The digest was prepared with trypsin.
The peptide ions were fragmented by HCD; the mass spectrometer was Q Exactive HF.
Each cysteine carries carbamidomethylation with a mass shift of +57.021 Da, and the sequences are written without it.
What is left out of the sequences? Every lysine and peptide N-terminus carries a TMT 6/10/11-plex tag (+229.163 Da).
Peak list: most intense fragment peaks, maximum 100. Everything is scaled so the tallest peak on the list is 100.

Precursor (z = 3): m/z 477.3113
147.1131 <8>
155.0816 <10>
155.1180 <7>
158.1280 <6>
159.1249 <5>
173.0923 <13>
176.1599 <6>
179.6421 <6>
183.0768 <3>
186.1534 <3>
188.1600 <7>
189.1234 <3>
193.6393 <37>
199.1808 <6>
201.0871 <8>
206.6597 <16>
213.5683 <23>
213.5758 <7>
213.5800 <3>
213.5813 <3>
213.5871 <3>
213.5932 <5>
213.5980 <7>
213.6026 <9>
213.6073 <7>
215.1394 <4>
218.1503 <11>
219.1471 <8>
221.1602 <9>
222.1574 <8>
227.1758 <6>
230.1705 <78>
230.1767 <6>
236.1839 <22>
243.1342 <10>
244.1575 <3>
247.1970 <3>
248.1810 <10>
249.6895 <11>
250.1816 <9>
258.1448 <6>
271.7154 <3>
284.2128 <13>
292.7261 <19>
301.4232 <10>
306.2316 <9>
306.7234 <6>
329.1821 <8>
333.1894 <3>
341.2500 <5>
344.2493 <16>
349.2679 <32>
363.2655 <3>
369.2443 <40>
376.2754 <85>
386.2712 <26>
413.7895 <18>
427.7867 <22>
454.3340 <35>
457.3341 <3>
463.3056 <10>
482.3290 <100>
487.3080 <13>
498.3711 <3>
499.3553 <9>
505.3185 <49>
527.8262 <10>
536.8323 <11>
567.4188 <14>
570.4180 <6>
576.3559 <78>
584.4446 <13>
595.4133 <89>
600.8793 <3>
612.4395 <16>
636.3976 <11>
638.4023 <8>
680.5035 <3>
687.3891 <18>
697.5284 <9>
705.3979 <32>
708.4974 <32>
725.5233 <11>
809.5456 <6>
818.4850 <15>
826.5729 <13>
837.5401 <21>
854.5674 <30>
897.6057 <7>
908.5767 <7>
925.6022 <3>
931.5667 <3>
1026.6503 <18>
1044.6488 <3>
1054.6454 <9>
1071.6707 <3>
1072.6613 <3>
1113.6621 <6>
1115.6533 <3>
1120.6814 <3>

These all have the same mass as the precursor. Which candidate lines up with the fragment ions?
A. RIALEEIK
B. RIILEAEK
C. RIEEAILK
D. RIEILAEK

Best fit: B

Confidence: near certain
Fragment annotation:
376.2754 y1+
505.3185 y2+
576.3559 y3+
705.3979 y4+
818.4850 y5+
931.5667 y6+
1044.6488 y7+
386.2712 b1+
193.6393 b1++
499.3553 b2+
250.1816 b2++
612.4395 b3+
306.7234 b3++
725.5233 b4+
363.2655 b4++
854.5674 b5+
427.7867 b5++
925.6022 b6+
463.3056 b6++
1054.6454 b7+
527.8262 b7++
487.3080 y2-H2O+
244.1575 y2-H2O++
687.3891 y4-H2O+
482.3290 b2-NH3+
595.4133 b3-NH3+
708.4974 b4-NH3+
837.5401 b5-NH3+
908.5767 b6-NH3+
584.4446 a3+
697.5284 a4+
826.5729 a5+
897.6057 a6+
1026.6503 a7+
173.0923 internal EA-CO
183.0768 internal EA-H2O
199.1808 internal II-CO
201.0871 internal EA
215.1394 internal LE-CO
227.1758 internal II
243.1342 internal LE
230.1705 whole tag